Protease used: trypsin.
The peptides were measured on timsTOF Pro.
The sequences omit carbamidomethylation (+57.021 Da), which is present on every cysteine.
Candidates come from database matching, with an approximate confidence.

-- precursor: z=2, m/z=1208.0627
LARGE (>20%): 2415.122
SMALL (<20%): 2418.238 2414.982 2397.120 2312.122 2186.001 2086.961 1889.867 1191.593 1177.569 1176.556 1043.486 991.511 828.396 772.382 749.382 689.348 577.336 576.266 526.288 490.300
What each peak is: [(490.30, "y4+"), (577.34, "y5+"), (749.38, "y7+"), (991.51, "y9+"), (1191.59, "y11+"), (1889.87, "y17+"), (1043.49, "y19++"), (526.29, "b5+"), (689.35, "b6+"), (772.38, "b7-H2O+"), (2415.12, "precursor+")]
Peptide call: IDTPVYTTDM(ox)AAELEGDSPVFK
Confidence: strong, 90%
Other contenders: nothing close
Formula: C106H163N23O39S; Calculated monoisotopic mass: 2414.1199 Da; Mass error: -3.8 ppm; Intensity explained: 78%; Neutral mass: 2414.111 Da